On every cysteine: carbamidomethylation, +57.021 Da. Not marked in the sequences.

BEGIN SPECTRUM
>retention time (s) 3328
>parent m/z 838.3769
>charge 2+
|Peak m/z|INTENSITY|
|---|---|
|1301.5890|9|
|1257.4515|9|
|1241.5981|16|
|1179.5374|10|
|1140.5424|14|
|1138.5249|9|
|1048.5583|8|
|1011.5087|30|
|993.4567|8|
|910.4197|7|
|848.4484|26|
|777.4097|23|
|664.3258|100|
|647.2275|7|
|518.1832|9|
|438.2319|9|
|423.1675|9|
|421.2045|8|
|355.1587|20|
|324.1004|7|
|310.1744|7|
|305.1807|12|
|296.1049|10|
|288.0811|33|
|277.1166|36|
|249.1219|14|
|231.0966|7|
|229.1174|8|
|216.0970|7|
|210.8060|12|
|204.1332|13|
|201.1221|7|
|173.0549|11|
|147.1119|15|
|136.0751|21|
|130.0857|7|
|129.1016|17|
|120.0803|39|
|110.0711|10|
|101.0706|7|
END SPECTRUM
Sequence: DGDFTEYALPEQYK
P(correct): 0.99
PTMs: none | Calculated mass: 1674.7413 Da | Intensity explained: 70% | Bonds covered: 11 of 13 | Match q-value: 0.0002 | From protein: Adenylyl cyclase-associated protein (LOC116292297, A0A6P8HGA7) | Neutral mass: 1674.739 Da
Fragment ions: imm. Q at 101.07; imm. F at 120.08; y1-H2O at 129.10; y1-NH3 at 130.09; imm. Y at 136.08; y1 at 147.11; b2 at 173.05; internal TE at 231.10; internal FT at 249.12; b3 at 288.08; y2 at 310.17; internal PEQ at 355.16; y3-NH3 at 421.20; y3 at 438.23; b5-H2O at 518.18; b6-H2O at 647.23; y5 at 664.33; y6 at 777.41; y7 at 848.45; y8 at 1011.51; y9 at 1140.54; y10 at 1241.60

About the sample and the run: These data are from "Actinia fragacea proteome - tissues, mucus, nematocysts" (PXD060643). The specimen is from Actinia fragacea. Sample conditions: extract: SDT buffer protein extract, trypsin digest. Proteolysis was carried out with trypsin. Analysis was carried out on Q Exactive HF.